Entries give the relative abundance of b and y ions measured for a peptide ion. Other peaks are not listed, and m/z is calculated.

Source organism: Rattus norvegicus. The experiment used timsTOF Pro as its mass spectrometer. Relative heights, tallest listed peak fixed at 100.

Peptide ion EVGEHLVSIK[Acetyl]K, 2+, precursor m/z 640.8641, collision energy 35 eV
286.1397=29.2 (b3)
317.2183=56.5 (y2)
430.3024=48.0 (y3)
517.3344=63.0 (y4)
552.2413=20.1 (b5)
616.4028=49.3 (y5)
665.3253=100.0 (b6)
729.4869=42.2 (y6)
764.3937=25.3 (b7)
851.4258=52.0 (b8)
866.5458=46.8 (y7)
964.5098=73.4 (b9)
995.5884=29.9 (y8)
1052.6099=31.2 (y9)
1134.6154=37.0 (b10)

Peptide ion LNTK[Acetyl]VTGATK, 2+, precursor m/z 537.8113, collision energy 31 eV
228.1343=11.7 (b2)
248.1605=7.0 (y2)
319.1976=3.4 (y3)
329.1819=14.3 (b3)
376.2191=34.5 (y4)
477.2668=76.4 (y5)
499.2875=12.3 (b4)
576.3351=95.0 (y6)
598.3559=8.4 (b5)
699.4036=2.7 (b6)
746.4407=66.1 (y7)
756.4250=2.4 (b7)
827.4622=4.4 (b8)
847.4883=100.0 (y8)
928.5098=2.5 (b9)
961.5313=38.4 (y9)

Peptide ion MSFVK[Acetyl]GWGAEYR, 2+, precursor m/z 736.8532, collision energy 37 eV
219.0798=34.1 (b2)
338.1823=34.1 (y2)
366.1482=46.1 (b3)
465.2166=72.5 (b4)
467.2249=49.1 (y3)
538.2620=42.5 (y4)
595.2834=83.8 (y5)
635.3221=44.3 (b5)
692.3436=32.3 (b6)
781.3628=82.0 (y6)
838.3842=100.0 (y7)
878.4229=37.1 (b7)
935.4444=50.9 (b8)
1006.4815=14.4 (b9)
1008.4897=97.6 (y8)
1107.5582=29.9 (y9)
1254.6266=30.5 (y10)
1341.6586=41.3 (y11)

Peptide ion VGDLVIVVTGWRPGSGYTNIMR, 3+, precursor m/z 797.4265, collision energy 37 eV
272.1241=23.4 (b3)
385.2082=87.0 (b4)
484.2766=41.1 (b5)
533.2864=15.6 (y4)
597.3607=34.6 (b6)
696.4291=28.1 (b7)
719.3564=50.2 (y12(2+))
747.8672=83.5 (y13(2+))
795.4975=58.4 (b8)
797.4410=51.1 (b16(2+))
798.3910=82.3 (y14(2+))
847.9252=61.5 (y15(2+))
896.5452=25.1 (b9)
897.4594=68.8 (y16(2+))
953.5666=19.5 (b10)
954.0015=100.0 (y17(2+))
1003.5356=25.1 (y18(2+))
1095.5251=15.6 (y10)
1117.5912=29.9 (y20(2+))
1146.1019=28.1 (y21(2+))
1295.7471=19.0 (b12)